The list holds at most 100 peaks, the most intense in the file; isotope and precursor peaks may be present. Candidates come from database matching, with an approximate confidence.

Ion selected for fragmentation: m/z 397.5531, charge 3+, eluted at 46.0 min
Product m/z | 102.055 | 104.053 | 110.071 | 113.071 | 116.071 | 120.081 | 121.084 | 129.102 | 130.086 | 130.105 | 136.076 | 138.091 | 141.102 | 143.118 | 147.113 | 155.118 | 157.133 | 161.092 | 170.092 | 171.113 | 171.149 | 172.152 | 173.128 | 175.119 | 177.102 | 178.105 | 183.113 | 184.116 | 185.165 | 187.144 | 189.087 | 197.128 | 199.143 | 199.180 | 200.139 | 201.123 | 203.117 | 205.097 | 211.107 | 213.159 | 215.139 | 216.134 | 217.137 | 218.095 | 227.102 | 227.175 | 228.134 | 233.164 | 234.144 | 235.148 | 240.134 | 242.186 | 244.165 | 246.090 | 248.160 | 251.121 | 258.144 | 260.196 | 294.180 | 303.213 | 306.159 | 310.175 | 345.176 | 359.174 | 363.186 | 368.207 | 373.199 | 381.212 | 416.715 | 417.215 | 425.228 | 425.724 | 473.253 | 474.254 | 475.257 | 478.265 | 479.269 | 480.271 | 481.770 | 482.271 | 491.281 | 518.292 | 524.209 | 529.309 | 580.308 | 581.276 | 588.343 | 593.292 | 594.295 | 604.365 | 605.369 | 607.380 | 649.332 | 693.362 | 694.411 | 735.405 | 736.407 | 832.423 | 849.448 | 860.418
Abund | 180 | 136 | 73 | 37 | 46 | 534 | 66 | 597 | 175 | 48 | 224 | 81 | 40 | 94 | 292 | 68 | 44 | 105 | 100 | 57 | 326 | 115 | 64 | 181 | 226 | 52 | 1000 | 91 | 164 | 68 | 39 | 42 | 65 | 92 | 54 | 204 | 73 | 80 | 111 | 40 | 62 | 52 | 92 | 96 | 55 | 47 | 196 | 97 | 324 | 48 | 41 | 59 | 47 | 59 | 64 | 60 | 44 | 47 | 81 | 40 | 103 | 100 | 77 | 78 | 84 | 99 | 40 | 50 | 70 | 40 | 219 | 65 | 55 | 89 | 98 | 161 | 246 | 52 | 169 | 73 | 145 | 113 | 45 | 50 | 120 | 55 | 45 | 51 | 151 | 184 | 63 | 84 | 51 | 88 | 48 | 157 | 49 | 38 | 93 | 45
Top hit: EVLNMLKESK
Certainty: confident
Mods: none; Formula: C51H91N13O17S; Calculated monoisotopic mass: 1189.6377 Da; Error: -0.2 ppm; Intensity explained: 35%; Bond coverage: 8 of 9; Source protein: Golgi apparatus protein 1 (GLG1, Q92896); Organism: Homo sapiens
Marked peaks:
102.055  a1
104.053  immonium M
129.102  y1-H2O
130.086  y1-NH3
130.105  y1-H2O M+1
147.113  y1
201.123  a2
211.107  b2-H2O
216.134  y2-H2O
234.144  y2
235.148  y2 M+1
345.176  y3-H2O
359.174  int. LNM
363.186  y3
368.207  y6++
416.715  y7-NH3++
417.215  y7-NH3++ M+1
425.228  y7++
473.253  y8-NH3++
474.254  y4-NH3
481.770  y8++
482.271  y8++ M+1
491.281  y4
604.365  y5
605.369  y5 M+1
735.405  y6
736.407  y6 M+1
832.423  y7-NH3
849.448  y7

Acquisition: Origin (species): Homo sapiens. Sample details: method: strong cation exchange fractionation; extract: strong cation exchange peptide fraction; fraction: SCX fraction 5. Cleaved with trypsin. How were the ions fragmented? By HCD.